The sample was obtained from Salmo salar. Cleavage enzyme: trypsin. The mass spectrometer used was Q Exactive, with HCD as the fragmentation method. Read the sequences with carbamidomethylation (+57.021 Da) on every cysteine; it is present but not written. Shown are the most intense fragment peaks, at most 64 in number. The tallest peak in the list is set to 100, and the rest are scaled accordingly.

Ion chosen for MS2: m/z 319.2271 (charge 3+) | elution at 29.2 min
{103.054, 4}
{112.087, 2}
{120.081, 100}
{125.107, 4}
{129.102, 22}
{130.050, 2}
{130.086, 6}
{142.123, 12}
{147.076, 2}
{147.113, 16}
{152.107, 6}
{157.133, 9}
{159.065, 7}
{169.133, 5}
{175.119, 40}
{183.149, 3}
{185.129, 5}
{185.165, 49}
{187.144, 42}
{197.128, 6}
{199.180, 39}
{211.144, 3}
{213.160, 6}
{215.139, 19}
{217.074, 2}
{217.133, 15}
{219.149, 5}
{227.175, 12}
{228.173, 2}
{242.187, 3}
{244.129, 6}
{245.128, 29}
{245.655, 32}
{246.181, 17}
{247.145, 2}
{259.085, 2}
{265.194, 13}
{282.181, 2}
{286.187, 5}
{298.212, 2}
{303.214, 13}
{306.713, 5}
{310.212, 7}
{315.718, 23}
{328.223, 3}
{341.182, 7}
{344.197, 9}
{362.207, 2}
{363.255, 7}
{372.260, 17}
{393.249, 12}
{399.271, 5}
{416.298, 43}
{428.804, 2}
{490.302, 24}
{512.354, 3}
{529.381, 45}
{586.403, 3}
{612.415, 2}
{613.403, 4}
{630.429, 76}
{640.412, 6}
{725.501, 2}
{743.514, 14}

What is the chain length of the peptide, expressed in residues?
Its length is 8 residues.

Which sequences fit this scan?
1) VILTILKR (99%)

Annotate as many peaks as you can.
112.09 immonium R-NH3; 175.12 y1; 185.17 a2; 187.14 internal-LT-CO; 197.13 internal-LT-H2O; 199.18 internal-IL-CO; 213.16 b2; 215.14 internal-LT; 227.18 internal-IL; 242.19 internal-LK; 265.19 y4++; 286.19 y2-NH3; 303.21 y2; 306.71 y5-H2O++; 310.21 internal-ILT-H2O; 315.72 y5++; 328.22 internal-ILT; 363.26 y6-H2O++; 372.26 y6++; 399.27 y3-NH3; 416.30 y3; 428.80 y7++; 512.35 y4-NH3; 529.38 y4; 612.42 y5-H2O; 613.40 y5-NH3; 630.43 y5; 725.50 y6-H2O; 743.51 y6